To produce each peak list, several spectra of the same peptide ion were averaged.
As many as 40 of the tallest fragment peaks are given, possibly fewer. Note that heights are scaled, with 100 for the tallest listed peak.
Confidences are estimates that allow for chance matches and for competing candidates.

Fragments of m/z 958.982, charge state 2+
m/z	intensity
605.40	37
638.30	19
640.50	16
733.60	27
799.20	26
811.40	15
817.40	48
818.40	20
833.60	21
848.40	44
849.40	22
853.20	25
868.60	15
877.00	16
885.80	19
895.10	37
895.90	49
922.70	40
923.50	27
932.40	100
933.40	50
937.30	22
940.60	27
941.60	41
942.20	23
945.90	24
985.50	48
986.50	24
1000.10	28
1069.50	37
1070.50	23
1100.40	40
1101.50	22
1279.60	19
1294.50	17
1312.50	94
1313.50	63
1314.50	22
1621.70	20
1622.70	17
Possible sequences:
  PPTPVIPDDHPLWMSSK	0.99
Modifications: none
Chemical formula: C88H133N21O25S
Theoretical neutral mass: 1915.9502 Da
Bonds covered: 7 of 16
Source protein: Glycine amidinotransferase, mitochondrial (Gatm, P50442)
Taxon: Rattus norvegicus
Order taken from the database: P1-T3, P4-I6, P7-D8, P11-L12, M14-K17
Explained peaks: 638.30 = y5; 848.40 = y7 +PL; 985.50 = y8 +H; 1100.40 = y9 +D; 1312.50 = y11 +PD; 1621.70 = y14 +PVI; 811.40 = y14^2+; 605.40 = b6; 817.40 = b8 +PD; 932.40 = b9 +D; 1069.50 = b10 +H; 1279.60 = b12 +PL; 640.50 = b12^2+; 733.60 = b13^2+ +W; 1294.50 = y11-18; 818.40 = b8 M+1; 849.40 = y7 M+1; 933.40 = b9 M+1; 986.50 = y8 M+1; 1070.50 = b10 M+1; 1101.50 = y9 M+1; 1313.50 = y11 M+1; 1622.70 = y14 M+1

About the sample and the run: The sample material stems from Rattus norvegicus. The method of fragmentation was CID. Fragment masses are of low resolution, good to about 0.5 m/z.